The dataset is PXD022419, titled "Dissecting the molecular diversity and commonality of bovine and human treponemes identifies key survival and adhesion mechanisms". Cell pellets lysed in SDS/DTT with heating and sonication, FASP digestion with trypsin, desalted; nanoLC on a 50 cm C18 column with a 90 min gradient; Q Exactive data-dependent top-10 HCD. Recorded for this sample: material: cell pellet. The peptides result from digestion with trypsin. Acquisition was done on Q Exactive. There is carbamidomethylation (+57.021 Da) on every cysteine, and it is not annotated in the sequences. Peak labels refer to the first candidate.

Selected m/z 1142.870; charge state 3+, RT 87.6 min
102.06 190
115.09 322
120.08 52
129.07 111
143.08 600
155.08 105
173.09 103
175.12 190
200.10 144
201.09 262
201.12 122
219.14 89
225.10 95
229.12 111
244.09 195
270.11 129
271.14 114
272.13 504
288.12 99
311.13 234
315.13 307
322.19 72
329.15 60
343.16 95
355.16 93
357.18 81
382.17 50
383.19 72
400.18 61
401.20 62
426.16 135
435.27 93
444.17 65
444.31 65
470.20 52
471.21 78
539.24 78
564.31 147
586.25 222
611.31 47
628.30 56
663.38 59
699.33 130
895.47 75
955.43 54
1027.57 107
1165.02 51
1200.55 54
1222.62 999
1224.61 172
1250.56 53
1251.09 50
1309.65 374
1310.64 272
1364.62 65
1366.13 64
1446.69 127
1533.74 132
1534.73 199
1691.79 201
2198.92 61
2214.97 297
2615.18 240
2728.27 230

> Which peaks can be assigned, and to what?
y1 (175.12), y2 (322.19), y3 (435.27), y4 (564.31), y5 (663.38), y7 (895.47), y10 (1222.62), y11 (1309.65), y12 (1446.69), y13 (1533.74), y15 (1691.79), y17++ (955.43), y20 (2214.97), y23++ (1250.56), y24 (2615.18), y25 (2728.27), y25++ (1364.62), b2 (143.08), b3 (272.13), b4 (343.16), b5 (400.18), b6 (471.21), b7 (586.25), b8 (699.33), b5-H2O (382.17), a2 (115.09), internal AG (129.07), internal TA-H2O (155.08), internal TA (173.09), internal AGA (200.10), internal AE (201.09), internal IS (201.12), internal SH (225.10), internal DI (229.12), internal GAD (244.09), internal DTA-H2O (270.11), internal DTA (288.12), internal AGAD (315.13), internal AEAG (329.15), internal GADI (357.18), internal LDTA (401.20), imm E (102.06), imm F (120.08), y13 isotope (1534.73)

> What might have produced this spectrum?
AAEAGADILDTAISSMSMGTSHSPTETMVEIFR, probability 99%

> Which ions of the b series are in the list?
b2, b3, b4, b5, b6, b7 and b8.

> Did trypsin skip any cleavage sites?
The peptide contains none.

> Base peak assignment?
It is y10 at m/z 1222.62: the last 10 residues (PTETMVEIFR), charge 1+.